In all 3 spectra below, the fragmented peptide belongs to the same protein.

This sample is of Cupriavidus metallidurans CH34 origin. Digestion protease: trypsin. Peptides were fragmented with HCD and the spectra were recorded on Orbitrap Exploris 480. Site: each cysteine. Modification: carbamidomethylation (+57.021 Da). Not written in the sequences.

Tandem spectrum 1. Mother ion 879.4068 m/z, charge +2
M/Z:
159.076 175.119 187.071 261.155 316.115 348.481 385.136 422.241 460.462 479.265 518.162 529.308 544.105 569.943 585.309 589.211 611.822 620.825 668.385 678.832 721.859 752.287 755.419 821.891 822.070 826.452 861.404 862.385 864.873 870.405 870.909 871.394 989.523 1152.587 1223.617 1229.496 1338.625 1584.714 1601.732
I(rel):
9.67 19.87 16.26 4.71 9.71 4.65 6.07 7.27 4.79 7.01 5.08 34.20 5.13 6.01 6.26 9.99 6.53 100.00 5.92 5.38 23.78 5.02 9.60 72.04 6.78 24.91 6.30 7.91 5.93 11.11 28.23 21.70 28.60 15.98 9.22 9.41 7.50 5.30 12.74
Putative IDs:
#1 DAESDAYYASRPLGSR (0.99)
Interpreted peaks: a2 at 159.076 | y1 at 175.119 | b2 at 187.071 | b3 at 316.115 | b4-H2O at 385.136 | y8++ at 422.241 | y5 at 529.308 | y10++ at 585.309 | b6 at 589.211 | y11-H2O++ at 611.822 | y11++ at 620.825 | y6-NH3 at 668.385 | y13++ at 721.859 | b7 at 752.287 | y7-NH3 at 755.419 | y15++ at 821.891 | y8-NH3 at 826.452 | prec-H2O++ at 870.405 | prec-NH3++ at 870.909 | y9-NH3 at 989.523 | y10-NH3 at 1152.587 | y11-NH3 at 1223.617 | b11 at 1229.496 | y12-NH3 at 1338.625

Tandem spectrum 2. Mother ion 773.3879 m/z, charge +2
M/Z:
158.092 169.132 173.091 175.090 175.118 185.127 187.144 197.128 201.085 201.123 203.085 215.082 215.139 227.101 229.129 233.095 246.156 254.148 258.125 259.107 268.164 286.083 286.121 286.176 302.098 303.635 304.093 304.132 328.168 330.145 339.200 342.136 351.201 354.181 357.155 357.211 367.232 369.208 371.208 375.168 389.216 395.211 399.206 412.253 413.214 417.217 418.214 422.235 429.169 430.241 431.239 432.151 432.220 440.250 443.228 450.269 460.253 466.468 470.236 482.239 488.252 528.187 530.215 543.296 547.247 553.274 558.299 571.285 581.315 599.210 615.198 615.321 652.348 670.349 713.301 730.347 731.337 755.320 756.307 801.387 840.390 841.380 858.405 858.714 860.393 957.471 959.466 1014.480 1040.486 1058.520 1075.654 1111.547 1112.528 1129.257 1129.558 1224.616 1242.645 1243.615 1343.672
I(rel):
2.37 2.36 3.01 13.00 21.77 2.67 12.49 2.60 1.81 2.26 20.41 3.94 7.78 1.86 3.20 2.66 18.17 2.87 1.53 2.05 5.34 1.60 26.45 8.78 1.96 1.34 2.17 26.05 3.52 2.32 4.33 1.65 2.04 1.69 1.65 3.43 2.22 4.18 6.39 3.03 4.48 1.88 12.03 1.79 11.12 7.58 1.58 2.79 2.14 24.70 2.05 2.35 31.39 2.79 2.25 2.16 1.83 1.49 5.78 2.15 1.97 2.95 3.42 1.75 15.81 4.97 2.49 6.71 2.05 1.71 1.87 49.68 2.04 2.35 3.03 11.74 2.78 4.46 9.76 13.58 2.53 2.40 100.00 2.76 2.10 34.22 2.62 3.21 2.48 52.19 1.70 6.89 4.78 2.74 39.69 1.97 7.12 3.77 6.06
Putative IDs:
#1 AMTLATVGADGQPSAR (0.99)
Interpreted peaks: y1-NH3 at 158.092 | int AT at 173.091 | a2 at 175.090 | y1 at 175.118 | int LA at 185.127 | int TL-CO at 187.144 | int TL-H2O at 197.128 | int TV at 201.123 | b2 at 203.085 | int TL at 215.139 | y2-NH3 at 229.129 | int MT at 233.095 | y2 at 246.156 | int TLA-H2O at 268.164 | b3-H2O at 286.121 | int TLA at 286.176 | b3 at 304.132 | b4-H2O at 399.206 | y4-NH3 at 413.214 | b4 at 417.217 | y4 at 430.241 | b5 at 488.252 | y5 at 558.299 | b6-H2O at 571.285 | y6 at 615.321 | y7 at 730.347 | y8 at 801.387 | y9-H2O at 840.390 | y9-NH3 at 841.380 | y9 at 858.405 | y10 at 957.471 | y11 at 1058.520 | y12-H2O at 1111.547 | y12-NH3 at 1112.528 | y12 at 1129.558 | y13 at 1242.645

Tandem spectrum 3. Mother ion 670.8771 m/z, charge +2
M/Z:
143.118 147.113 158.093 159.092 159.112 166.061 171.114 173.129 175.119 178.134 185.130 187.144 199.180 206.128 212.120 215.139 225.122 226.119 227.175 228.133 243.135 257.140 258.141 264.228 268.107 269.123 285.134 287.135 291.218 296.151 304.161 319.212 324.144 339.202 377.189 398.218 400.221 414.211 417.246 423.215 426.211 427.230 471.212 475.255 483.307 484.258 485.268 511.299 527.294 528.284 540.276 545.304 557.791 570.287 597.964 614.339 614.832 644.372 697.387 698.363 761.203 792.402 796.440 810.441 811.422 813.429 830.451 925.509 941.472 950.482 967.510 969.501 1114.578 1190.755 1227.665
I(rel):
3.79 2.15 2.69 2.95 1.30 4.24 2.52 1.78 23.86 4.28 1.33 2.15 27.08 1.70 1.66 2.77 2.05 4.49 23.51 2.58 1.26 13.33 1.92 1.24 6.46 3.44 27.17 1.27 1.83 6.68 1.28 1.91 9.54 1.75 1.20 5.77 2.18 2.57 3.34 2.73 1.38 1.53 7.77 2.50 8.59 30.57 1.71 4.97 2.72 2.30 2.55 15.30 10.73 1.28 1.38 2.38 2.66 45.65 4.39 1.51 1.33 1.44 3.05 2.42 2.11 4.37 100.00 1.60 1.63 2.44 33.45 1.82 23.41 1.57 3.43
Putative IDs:
#1 LLFHWVQLER (0.99)
Interpreted peaks: y1-NH3 at 158.093 | imm(W) at 159.092 | y1 at 175.119 | a2 at 199.180 | int LE-CO at 215.139 | int LE-H2O at 225.122 | b2 at 227.175 | int VQ at 228.133 | int LE at 243.135 | int FH-CO at 257.140 | int FH at 285.134 | y2-NH3 at 287.135 | int HW-CO at 296.151 | y2 at 304.161 | int HW at 324.144 | int LFH at 398.218 | y3-NH3 at 400.221 | int WVQ at 414.211 | y3 at 417.246 | int HWV at 423.215 | int FHW at 471.212 | y7-H2O++ at 475.255 | a4 at 483.307 | y7++ at 484.258 | b4 at 511.299 | y4-H2O at 527.294 | y4 at 545.304 | y8++ at 557.791 | y9++ at 614.339 | y5 at 644.372 | b5 at 697.387 | y6-NH3 at 813.429 | y6 at 830.451 | y7-NH3 at 950.482 | y7 at 967.510 | y8 at 1114.578 | y9 at 1227.665

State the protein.
Pyridoxine/pyridoxamine 5'-phosphate oxidase (pdxH, Q1LK07).

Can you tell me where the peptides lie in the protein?
AMTLATVGADGQPSAR (46-61), LLFHWVQLER (95-104), DAESDAYYASRPLGSR (117-132).

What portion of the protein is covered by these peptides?
The sequence coverage is 42 of 212 residues, equal to 20%.